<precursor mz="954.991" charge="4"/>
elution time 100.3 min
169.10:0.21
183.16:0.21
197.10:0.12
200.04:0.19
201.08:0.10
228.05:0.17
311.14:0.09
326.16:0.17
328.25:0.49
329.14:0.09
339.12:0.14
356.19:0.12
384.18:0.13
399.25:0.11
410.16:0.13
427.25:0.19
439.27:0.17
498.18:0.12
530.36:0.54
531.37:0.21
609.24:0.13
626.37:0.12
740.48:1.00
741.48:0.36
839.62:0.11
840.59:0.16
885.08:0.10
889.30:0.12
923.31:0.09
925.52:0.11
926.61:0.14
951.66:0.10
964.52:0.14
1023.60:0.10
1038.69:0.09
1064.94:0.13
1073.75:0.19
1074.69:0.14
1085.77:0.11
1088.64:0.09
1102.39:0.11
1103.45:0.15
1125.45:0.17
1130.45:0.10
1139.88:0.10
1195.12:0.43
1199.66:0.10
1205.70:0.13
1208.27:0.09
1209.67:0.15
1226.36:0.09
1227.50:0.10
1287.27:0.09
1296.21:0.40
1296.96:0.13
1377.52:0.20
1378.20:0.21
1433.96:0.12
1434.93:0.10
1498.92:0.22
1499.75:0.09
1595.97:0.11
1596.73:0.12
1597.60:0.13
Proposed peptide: AQQVQAPVELYSDWLTVGHVDEFMSFVPIPGTKK [90%]
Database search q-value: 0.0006
What each peak is:
y7: 740.48
y5: 530.36
b3: 328.25
y7 iso1: 741.48
y5 iso1: 531.37
b2-NH3: 183.16
y24^2: 1377.52
b4: 427.25
b2: 200.04
y10: 1073.75
b11-H2O: 1209.67
y10 iso1: 1074.69
b6-NH3: 609.24
b6: 626.37
y25^2: 1433.96
y28^2: 1596.73
y8: 839.62
y14: 1595.97
a4: 399.25
b9: 951.66
a11: 1199.66
b3-NH3: 311.14

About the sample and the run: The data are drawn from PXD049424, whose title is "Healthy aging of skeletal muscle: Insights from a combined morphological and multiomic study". The sample under study is from Homo sapiens. Recorded for this sample: material: skeletal muscle biopsy; clinical group: healthy (no neuromuscular disorder); extract: whole tissue protein lysate, tryptic digest. Protease: trypsin. Data were collected with HCD fragmentation on Orbitrap Fusion Lumos. Fragment m/z values are accurate only to about 0.5.